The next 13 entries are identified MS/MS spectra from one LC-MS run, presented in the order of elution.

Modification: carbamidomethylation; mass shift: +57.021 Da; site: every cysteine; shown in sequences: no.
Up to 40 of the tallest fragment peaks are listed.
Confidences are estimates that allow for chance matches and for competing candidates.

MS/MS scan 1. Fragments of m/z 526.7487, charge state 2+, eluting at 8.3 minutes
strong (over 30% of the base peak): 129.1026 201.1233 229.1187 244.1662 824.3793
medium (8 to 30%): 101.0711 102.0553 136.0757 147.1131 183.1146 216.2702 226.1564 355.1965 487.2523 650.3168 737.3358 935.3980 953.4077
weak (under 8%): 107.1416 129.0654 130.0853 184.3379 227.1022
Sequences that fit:
- VESSYDQPK - secure
Labelled peaks: 101.07 Q immonium; 102.06 E immonium; 129.10 y1-H2O+; 130.09 y1-NH3+; 136.08 Y immonium; 147.11 y1+; 201.12 a2+; 226.16 y2-H2O+; 229.12 b2+; 244.17 y2+; 355.20 y3-NH3+; 487.25 y4+; 650.32 y5+; 824.38 y7+

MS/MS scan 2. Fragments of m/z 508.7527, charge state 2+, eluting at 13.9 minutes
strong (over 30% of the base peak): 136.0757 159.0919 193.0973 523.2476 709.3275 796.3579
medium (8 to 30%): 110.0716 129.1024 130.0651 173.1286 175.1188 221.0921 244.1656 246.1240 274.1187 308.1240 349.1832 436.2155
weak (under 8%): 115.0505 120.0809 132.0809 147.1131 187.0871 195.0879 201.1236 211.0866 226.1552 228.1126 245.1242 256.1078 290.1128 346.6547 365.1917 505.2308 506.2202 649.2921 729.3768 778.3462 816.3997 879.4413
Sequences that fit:
- HGSLAFCPK - probable
Labelled peaks: 110.07 H immonium; 120.08 F immonium; 129.10 y1-H2O+; 147.11 y1+; 195.09 b2+; 226.16 y2-H2O+; 244.17 y2+; 879.44 y8+

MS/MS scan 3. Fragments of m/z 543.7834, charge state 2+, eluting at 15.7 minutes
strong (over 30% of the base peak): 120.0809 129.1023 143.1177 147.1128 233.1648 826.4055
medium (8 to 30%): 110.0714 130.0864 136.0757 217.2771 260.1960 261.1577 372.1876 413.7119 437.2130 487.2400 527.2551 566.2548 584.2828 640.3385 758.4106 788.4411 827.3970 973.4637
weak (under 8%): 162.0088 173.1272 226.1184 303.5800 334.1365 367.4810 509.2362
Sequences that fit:
- LFGEIHENK - secure
Labelled peaks: 110.07 H immonium; 120.08 F immonium; 129.10 y1-H2O+; 130.09 y1-NH3+; 147.11 y1+; 233.16 a2+; 261.16 b2+; 334.14 int(FGE); 372.19 y3-H2O+; 413.71 b7++; 437.21 int(GEIH); 487.24 y8++; 509.24 int(EIHE); 527.26 y4+; 640.34 y5+; 826.41 b7+; 973.46 y8+

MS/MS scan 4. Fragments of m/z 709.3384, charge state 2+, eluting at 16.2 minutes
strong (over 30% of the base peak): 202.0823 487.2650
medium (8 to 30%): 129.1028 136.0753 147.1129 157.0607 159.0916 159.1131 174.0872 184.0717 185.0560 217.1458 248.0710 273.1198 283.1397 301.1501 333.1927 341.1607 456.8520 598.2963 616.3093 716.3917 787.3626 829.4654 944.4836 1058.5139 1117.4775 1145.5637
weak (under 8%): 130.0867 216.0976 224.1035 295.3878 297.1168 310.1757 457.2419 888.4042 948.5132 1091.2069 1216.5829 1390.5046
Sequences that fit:
- SNASNTNIEPGWK - secure
Labelled peaks: 129.10 y1-H2O+; 130.09 y1-NH3+; 147.11 y1+; 159.09 W immonium; 174.09 a2+; 184.07 b2-H2O+; 185.06 b2-NH3+; 202.08 b2+; 216.10 int(NT); 273.12 b3+; 333.19 y2+; 341.16 int(PGW); 487.27 y4+; 598.30 y5-H2O+; 616.31 y5+; 944.48 y8+; 1145.56 y10+

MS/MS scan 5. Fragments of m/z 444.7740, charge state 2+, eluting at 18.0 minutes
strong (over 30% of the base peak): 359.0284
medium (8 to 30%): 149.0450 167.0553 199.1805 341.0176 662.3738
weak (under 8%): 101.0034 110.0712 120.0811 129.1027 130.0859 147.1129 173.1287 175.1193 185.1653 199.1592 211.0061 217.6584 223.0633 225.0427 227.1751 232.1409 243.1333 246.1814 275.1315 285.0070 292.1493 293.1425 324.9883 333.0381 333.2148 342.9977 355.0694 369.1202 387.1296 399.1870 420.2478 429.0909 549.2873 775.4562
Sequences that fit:
- LIIESSVK - secure
Labelled peaks: 129.10 y1-H2O+; 130.09 y1-NH3+; 147.11 y1+; 199.18 a2+; 227.18 b2+; 246.18 y2+; 333.21 y3+; 420.25 y4+; 549.29 y5+; 662.37 y6+; 775.46 y7+

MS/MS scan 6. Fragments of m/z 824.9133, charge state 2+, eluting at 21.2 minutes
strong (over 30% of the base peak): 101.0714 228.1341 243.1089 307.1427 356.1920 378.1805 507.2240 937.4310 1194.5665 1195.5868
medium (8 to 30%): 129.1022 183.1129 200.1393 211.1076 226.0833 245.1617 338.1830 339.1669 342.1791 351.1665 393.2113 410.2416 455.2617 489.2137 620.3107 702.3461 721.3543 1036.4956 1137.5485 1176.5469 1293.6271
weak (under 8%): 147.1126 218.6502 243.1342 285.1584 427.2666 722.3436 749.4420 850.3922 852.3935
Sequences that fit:
- LNQVGTVSETIEACK - secure
Labelled peaks: 101.07 Q immonium; 129.10 y1-H2O+; 147.11 y1+; 200.14 a2+; 211.11 b2-NH3+; 228.13 b2+; 243.11 int(NQ); 243.13 int(IE); 307.14 y2+; 338.18 b3-H2O+; 339.17 b3-NH3+; 342.18 int(NQV); 356.19 b3+; 378.18 y3+; 427.27 a4+; 455.26 b4+; 489.21 y4-H2O+; 507.22 y4+; 620.31 y5+; 702.35 y13-H2O++; 721.35 y6+; 850.39 y7+; 937.43 y8+; 1036.50 y9+; 1137.55 y10+; 1176.55 y11-H2O+; 1194.57 y11+; 1293.63 y12+

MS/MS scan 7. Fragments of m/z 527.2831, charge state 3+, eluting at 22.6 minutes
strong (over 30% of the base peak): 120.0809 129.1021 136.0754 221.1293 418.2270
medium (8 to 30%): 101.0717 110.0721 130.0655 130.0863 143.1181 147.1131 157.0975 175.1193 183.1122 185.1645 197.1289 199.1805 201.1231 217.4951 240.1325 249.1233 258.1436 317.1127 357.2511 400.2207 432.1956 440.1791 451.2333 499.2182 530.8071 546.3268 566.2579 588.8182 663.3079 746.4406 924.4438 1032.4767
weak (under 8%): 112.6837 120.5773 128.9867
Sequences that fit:
- GVTFDSGGISIKPSSK - probable
Labelled peaks: 120.08 F immonium; 129.10 a2+; 130.09 y1-NH3+; 147.11 y1+; 157.10 b2+; 183.11 int(VT-H2O); 201.12 int(VT); 221.13 int(TF-CO); 240.13 b3-H2O+; 249.12 int(TF); 258.14 b3+; 400.22 y4-H2O+; 418.23 y4+; 530.81 y11++; 546.33 y5+; 746.44 y7+

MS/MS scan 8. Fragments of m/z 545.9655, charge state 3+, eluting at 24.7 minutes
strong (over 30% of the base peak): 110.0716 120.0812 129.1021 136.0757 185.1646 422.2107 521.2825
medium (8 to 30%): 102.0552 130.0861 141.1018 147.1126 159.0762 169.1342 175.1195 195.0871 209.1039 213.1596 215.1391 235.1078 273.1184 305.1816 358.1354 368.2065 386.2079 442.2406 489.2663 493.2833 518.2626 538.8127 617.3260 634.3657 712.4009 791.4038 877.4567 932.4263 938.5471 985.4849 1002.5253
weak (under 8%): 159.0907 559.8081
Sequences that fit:
- HGLNVITGNIQDNIK - secure
Labelled peaks: 110.07 H immonium; 129.10 y1-H2O+; 130.09 y1-NH3+; 147.11 y1+; 159.08 int(TG); 185.16 int(VI-CO); 195.09 b2+; 213.16 int(VI); 215.14 int(IT); 273.12 int(TGN); 358.14 int(QDN); 368.21 b7++; 422.21 b4+; 489.27 y4+; 521.28 b5+; 617.33 y5+; 634.37 b6+; 712.40 y6-H2O+; 985.48 y9-NH3+; 1002.53 y9+

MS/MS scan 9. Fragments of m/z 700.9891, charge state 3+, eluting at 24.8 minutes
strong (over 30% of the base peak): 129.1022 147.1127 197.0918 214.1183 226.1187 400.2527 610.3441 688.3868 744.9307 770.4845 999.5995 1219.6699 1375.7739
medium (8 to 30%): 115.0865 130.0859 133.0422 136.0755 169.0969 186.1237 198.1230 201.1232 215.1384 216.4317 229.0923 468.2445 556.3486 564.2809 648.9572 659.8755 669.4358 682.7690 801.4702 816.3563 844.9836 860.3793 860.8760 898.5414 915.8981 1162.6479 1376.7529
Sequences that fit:
- GVPQIEICCEVDHSGCLK - probable
Labelled peaks: 129.10 a2+; 130.09 y1-NH3+; 133.04 C(cam) immonium; 147.11 y1+; 564.28 y5+; 648.96 y16+++; 682.77 y11++; 860.38 y14++; 860.88 y14++ iso1; 915.90 y15-NH3++

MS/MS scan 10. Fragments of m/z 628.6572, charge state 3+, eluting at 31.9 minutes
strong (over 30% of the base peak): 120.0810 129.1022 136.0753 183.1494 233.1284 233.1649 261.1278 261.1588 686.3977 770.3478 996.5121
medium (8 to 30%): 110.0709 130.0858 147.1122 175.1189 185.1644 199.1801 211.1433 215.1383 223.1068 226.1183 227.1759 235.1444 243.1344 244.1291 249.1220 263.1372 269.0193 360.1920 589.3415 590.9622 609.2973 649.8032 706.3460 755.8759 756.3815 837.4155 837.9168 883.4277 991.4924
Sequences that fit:
- IPYVIDKLNEM[Oxidation]FGSNK - probable
Labelled peaks: 120.08 F immonium; 129.10 y1-H2O+; 130.09 y1-NH3+; 136.08 Y immonium; 147.11 y1+; 183.15 a2+; 211.14 b2+; 244.13 y2-NH3+; 360.19 int(PYV); 590.96 y15+++; 649.80 y11++; 706.35 y12++; 755.88 y13++; 756.38 y13++ iso1; 837.42 y14++; 837.92 y14++ iso1

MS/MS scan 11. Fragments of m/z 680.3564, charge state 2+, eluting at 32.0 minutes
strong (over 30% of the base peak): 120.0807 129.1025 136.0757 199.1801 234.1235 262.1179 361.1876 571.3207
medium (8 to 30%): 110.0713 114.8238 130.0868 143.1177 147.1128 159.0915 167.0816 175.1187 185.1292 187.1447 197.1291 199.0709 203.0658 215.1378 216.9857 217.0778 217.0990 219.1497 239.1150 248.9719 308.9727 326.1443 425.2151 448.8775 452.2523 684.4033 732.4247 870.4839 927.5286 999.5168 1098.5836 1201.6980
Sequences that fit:
- NFVEWIPNNVK - secure
Labelled peaks: 120.08 F immonium; 129.10 y1-H2O+; 130.09 y1-NH3+; 147.11 y1+; 159.09 W immonium; 234.12 a2+; 262.12 b2+; 326.14 int(PNN); 361.19 b3+; 425.22 int(PNNV); 571.32 y5+; 684.40 y6+; 870.48 y7+; 999.52 y8+; 1098.58 y9+

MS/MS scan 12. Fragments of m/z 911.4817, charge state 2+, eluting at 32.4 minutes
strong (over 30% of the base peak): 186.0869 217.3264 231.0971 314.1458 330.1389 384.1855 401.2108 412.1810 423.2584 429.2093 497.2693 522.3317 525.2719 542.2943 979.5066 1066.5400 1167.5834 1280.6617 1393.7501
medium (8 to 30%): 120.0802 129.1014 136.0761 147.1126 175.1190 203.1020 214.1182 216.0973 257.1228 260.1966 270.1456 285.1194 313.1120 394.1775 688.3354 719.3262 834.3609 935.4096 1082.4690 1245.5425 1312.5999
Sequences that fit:
- SGANVILTSGGIDDVYIK - secure
Labelled peaks: 129.10 y1-H2O+; 136.08 Y immonium; 147.11 y1+; 186.09 int(AN); 214.12 int(NV); 216.10 b3+; 260.20 y2+; 313.11 b4-NH3+; 330.14 b4+; 401.21 a5+; 412.18 b5-NH3+; 423.26 y3+; 429.21 b5+; 522.33 y4+; 525.27 b6-NH3+; 542.29 b6+; 979.51 y9+; 1066.54 y10+; 1167.58 y11+; 1280.66 y12+; 1393.75 y13+

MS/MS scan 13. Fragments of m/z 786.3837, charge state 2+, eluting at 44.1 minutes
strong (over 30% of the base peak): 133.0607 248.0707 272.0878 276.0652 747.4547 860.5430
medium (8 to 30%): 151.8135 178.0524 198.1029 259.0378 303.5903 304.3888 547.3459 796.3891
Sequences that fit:
- DCSDSFLSISSLLK - probable
Labelled peaks: 248.07 a2+; 276.07 b2+; 547.35 y5+; 747.45 y7+; 860.54 y8+

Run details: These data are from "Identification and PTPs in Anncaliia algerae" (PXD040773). The specimen is from Anncaliia algerae. Recorded for this sample: material: purified polar tubes from germinated spores; extract: total extract: 2.5% SDS with 100 mM DTT. Protease for the digest: trypsin. MS instrument: Q Exactive HF | fragmentation: HCD.